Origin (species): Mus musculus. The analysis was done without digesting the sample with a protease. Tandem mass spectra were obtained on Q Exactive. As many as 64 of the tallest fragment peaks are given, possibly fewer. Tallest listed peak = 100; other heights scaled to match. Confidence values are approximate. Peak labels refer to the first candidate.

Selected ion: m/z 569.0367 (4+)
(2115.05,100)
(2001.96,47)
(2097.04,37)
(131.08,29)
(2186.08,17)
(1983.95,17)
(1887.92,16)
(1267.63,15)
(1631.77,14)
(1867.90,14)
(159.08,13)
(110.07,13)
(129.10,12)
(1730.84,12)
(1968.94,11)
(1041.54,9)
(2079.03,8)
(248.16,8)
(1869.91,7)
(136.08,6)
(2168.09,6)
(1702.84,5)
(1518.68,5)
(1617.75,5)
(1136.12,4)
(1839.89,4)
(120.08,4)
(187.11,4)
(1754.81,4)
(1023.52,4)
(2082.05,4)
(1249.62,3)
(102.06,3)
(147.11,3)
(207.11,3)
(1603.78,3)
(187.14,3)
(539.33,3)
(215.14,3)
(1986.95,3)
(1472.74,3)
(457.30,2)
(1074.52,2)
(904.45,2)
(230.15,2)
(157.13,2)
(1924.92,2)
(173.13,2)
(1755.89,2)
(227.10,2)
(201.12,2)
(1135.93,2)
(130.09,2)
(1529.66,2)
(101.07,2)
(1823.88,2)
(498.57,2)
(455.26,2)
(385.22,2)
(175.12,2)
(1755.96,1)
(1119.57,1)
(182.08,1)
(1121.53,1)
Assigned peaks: 101.07 (imm Q), 102.06 (imm E), 110.07 (imm H), 120.08 (imm F), 129.10 (y1-H2O), 130.09 (y1-NH3), 131.08 (a2), 147.11 (y1), 159.08 (b2), 227.10 (int PE), 230.15 (y2-H2O), 248.16 (y2), 385.22 (y3), 1023.52 (y9-H2O), 1041.54 (y9), 1249.62 (y11-H2O), 1267.63 (y11), 1869.91 (y16-H2O), 1887.92 (y16), 1983.95 (y17-H2O), 2001.96 (y17), 2097.04 (y18-H2O), 2115.05 (y18), 2168.09 (y19-H2O), 2186.08 (y19)
Best candidate: SALNFRETSPEQRGSEVHTK, 0.90
Precursor mass error: -0.8 ppm
Intensity explained: 71%
Backbone bonds with an ion: 9 of 19
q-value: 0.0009
Protein match: Desmin (Des, P31001)
Protein positions: 423-442
Taxon: Mus musculus
Precursor neutral mass: 2272.118 Da